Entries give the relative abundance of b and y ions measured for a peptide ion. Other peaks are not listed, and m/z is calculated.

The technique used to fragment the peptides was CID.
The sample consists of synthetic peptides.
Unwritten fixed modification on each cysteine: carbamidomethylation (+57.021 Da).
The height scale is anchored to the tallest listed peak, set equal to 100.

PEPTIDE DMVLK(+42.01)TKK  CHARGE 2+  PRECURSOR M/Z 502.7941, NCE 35
147.113 (3) "y1"
247.075 (48) "b2"
275.208 (3) "y2"
330.226 (2) "y5++"
346.143 (28) "b3"
376.255 (14) "y3"
379.760 (52) "y6++"
445.281 (80) "y7++"
459.227 (6) "b4"
546.361 (40) "y4"
629.333 (12) "b5"
659.445 (100) "y5"
730.380 (11) "b6"
758.513 (64) "y6"
858.475 (5) "b7"

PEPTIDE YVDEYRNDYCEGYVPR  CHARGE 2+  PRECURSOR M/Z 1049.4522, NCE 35
371.240 (4) "y3"
378.166 (2) "b3"
507.209 (1) "b4"
534.303 (3) "y4"
591.325 (51) "y5"
670.272 (1) "b5"
689.772 (3) "b10++"
720.367 (6) "y6"
754.293 (1) "b11++"
796.352 (70) "y12++"
826.373 (8) "b6"
860.873 (100) "y13++"
864.336 (2) "b13++"
880.398 (10) "y7"
918.386 (7) "y14++"
940.416 (5) "b7"
967.921 (2) "y15++"
1043.462 (45) "y8"
1055.443 (18) "b8"
1158.488 (12) "y9"
1218.506 (4) "b9"
1272.531 (16) "y10"
1378.537 (2) "b10"
1507.579 (20) "b11"
1564.601 (3) "b12"
1727.664 (4) "b13"
1826.733 (9) "b14"

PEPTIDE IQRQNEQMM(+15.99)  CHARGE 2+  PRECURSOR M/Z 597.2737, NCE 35
242.150 (16) "b2"
297.094 (61) "y2"
385.201 (2) "b6++"
398.251 (20) "b3"
425.152 (30) "y3"
449.230 (13) "b7++"
476.702 (21) "y7++"
514.751 (59) "b8++"
526.310 (29) "b4"
540.732 (13) "y8++"
554.195 (13) "y4"
640.353 (26) "b5"
668.238 (10) "y5"
769.395 (65) "b6"
796.296 (12) "y6"
897.454 (100) "b7"
952.398 (37) "y7"
1028.494 (95) "b8"